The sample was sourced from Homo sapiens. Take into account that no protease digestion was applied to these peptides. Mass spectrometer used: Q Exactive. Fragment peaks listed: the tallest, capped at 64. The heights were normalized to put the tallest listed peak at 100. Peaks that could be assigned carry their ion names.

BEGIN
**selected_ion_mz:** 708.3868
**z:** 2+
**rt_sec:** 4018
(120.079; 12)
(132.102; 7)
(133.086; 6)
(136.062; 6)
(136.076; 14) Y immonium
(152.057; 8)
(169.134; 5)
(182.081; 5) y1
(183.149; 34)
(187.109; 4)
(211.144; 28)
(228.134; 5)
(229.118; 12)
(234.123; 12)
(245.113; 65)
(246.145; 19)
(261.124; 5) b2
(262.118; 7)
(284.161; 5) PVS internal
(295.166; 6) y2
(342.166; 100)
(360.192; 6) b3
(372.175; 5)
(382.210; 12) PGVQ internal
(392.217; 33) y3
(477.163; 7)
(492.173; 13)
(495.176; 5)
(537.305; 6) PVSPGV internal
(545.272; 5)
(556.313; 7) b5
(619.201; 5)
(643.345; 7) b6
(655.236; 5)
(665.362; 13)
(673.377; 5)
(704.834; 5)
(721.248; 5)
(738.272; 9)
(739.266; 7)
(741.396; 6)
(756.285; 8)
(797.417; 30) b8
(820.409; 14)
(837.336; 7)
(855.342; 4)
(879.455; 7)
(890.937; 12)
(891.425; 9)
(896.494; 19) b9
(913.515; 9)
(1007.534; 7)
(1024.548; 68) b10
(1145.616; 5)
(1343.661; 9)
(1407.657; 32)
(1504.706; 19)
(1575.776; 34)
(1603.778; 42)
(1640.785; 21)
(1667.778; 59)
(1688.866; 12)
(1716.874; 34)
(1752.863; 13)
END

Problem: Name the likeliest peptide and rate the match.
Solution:
1. YPVPVSPGVQPLY: 99%

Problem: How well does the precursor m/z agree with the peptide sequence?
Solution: The theoretical value, m/z 708.3821, yields a relative error of +6.6 ppm.

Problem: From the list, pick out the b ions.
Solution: b2, b3, b5, b6, b8, b9 and b10.

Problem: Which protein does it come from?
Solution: Ataxin-2 (ATXN2, Q99700), residues 970 to 982.